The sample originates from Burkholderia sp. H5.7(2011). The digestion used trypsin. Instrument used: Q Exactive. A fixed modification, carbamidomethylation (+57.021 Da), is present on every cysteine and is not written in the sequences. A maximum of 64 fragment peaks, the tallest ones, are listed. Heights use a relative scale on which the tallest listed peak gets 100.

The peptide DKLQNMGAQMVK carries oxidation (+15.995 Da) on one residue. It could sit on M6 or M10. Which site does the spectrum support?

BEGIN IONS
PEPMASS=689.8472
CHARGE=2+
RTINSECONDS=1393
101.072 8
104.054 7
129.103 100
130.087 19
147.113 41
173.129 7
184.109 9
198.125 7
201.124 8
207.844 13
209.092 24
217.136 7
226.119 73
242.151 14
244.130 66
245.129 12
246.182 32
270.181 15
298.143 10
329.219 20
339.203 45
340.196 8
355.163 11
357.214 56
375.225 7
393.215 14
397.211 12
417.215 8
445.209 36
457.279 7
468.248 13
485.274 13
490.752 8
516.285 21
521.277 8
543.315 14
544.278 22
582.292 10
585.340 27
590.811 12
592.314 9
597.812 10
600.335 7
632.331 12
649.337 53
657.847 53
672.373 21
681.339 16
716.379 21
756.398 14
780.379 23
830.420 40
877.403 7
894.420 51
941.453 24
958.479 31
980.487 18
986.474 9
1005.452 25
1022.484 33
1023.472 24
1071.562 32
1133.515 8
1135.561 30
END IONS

M10 is the site: DKLQNMGAQM[Oxidation]VK. Localization to M10 is in line with y3 at 393.215, y6 at 649.337 and b9 at 986.474; localization to M6 is not.

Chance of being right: 99%
What each peak is: 101.072: imm Q, 104.054: imm M, 129.103: y1-H2O, 130.087: y1-NH3, 147.113: y1, 226.119: b2-H2O, 242.151: int. LQ, 244.130: b2, 246.182: y2, 329.219: a3, 339.203: b3-H2O, 357.214: b3, 393.215: y3, 457.279: a4, 468.248: b4-NH3, 485.274: b4, 521.277: y4, 582.292: b5-NH3, 585.340: y6-CH4SO, 592.314: y5, 600.335: y11-CH4SO++, 632.331: y11++, 649.337: y6, 657.847: p-CH4SO++, 681.339: p-NH3++, 716.379: y7-CH4SO, 780.379: y7, 830.420: y8-CH4SO, 894.420: y8, 958.479: a9, 986.474: b9, 1005.452: y9-NH3, 1022.484: y9, 1071.562: y10-CH4SO, 1133.515: b10, 1135.561: y10